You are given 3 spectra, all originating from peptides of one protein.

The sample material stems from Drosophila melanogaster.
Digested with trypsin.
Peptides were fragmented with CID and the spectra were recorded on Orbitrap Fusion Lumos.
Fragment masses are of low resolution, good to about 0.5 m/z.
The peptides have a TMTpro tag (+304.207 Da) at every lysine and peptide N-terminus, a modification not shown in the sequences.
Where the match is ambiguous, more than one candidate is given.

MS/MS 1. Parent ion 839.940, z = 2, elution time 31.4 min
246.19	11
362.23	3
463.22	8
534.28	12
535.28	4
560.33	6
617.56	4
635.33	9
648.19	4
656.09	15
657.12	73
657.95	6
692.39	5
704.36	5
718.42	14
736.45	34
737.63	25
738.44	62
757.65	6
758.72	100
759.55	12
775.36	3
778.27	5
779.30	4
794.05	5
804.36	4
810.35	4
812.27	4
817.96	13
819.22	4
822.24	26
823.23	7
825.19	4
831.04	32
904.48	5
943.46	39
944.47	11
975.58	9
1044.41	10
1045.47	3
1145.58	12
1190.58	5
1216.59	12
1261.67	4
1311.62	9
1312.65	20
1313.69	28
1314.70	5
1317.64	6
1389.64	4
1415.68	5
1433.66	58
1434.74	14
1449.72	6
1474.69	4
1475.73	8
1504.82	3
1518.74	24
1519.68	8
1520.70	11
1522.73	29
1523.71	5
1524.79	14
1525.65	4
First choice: GTATTPAAGSAAGDAR
Posterior probability: 99%
Matched peaks: [(246.19, "y2+"), (362.23, "b1+"), (463.22, "b2+"), (534.28, "b3+"), (535.28, "b3+ iso1"), (560.33, "y6+"), (635.33, "b4+"), (704.36, "y8+"), (718.42, "b5-H2O+"), (736.45, "b5+"), (775.36, "y9+"), (831.04, "precursor-H2O++"), (904.48, "b7+"), (943.46, "y11+"), (944.47, "y11+ iso1"), (975.58, "b8+"), (1044.41, "y12+"), (1045.47, "y12+ iso1"), (1145.58, "y13+"), (1190.58, "b11+"), (1216.59, "y14+"), (1261.67, "b12+"), (1317.64, "y15+"), (1415.68, "b14-H2O+"), (1433.66, "b14+"), (1434.74, "b14+ iso1"), (1504.82, "b15+")]

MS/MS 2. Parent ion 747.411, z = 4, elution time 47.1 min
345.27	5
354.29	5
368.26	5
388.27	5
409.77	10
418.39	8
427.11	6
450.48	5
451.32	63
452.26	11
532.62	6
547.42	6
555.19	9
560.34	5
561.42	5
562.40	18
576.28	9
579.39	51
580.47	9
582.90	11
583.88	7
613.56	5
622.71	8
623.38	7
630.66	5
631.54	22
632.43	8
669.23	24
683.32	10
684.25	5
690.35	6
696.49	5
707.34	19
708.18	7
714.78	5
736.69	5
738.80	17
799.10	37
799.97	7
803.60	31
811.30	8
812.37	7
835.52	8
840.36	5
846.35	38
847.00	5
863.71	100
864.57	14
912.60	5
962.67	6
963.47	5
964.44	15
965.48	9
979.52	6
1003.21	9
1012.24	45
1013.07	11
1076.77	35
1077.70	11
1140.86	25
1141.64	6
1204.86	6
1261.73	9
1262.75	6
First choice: IESDTENAKEPTVEQQQK
Posterior probability: 99%
Matched peaks: [(354.29, "y3++"), (418.39, "b1+ or y4++"), (451.32, "y1+"), (452.26, "y1+ iso1"), (547.42, "b2+"), (562.40, "y2-NH3+"), (579.39, "y2+"), (580.47, "y2+ iso1"), (582.90, "y7++ or b8++"), (631.54, "y8++"), (707.34, "y3+"), (708.18, "y3+ iso1"), (799.10, "b9++"), (835.52, "y4+"), (863.71, "b10++"), (962.67, "b12++"), (964.44, "y5+"), (965.48, "y5+ iso1"), (979.52, "b6+"), (1003.21, "b13-H2O++"), (1012.24, "b13++"), (1076.77, "b14++"), (1140.86, "b15++"), (1204.86, "b16++"), (1261.73, "y8+"), (1262.75, "y8+ iso1")]

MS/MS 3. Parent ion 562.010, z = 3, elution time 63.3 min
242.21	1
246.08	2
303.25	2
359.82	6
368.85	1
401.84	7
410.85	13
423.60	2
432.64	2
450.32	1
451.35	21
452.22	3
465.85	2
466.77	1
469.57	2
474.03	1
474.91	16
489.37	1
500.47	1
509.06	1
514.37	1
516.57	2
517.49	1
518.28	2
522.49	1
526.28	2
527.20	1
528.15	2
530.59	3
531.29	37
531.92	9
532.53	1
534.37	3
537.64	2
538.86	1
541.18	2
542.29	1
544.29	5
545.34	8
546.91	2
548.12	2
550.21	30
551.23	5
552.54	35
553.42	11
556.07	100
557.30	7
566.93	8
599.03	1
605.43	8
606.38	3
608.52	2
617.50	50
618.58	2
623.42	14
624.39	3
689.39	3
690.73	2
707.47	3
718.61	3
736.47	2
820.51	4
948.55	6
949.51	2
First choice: TAETLQIATK
Posterior probability: 99%
Matched peaks: [(401.84, "b5-H2O++"), (410.85, "b5++"), (451.35, "y1+"), (452.22, "y1+ iso1"), (465.85, "b6-H2O++"), (474.91, "b6++"), (531.29, "b7++"), (534.37, "y2-H2O+"), (552.54, "y2+"), (553.42, "y2+ iso1"), (556.07, "precursor-H2O+++"), (566.93, "b8++"), (605.43, "y3-H2O+"), (617.50, "b9++"), (623.42, "y3+"), (624.39, "y3+ iso1"), (689.39, "b4-H2O+"), (707.47, "b4+"), (736.47, "y4+"), (820.51, "b5+"), (948.55, "b6+"), (949.51, "b6+ iso1")]

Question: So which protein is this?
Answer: Disks large 1 tumor suppressor protein (dlg1, P31007).

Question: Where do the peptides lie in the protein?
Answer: TAETLQIATK (71-80), IESDTENAKEPTVEQQQK (157-174), GTATTPAAGSAAGDAR (304-319).

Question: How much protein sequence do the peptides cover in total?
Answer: 5% coverage, from 44 of 970 residues.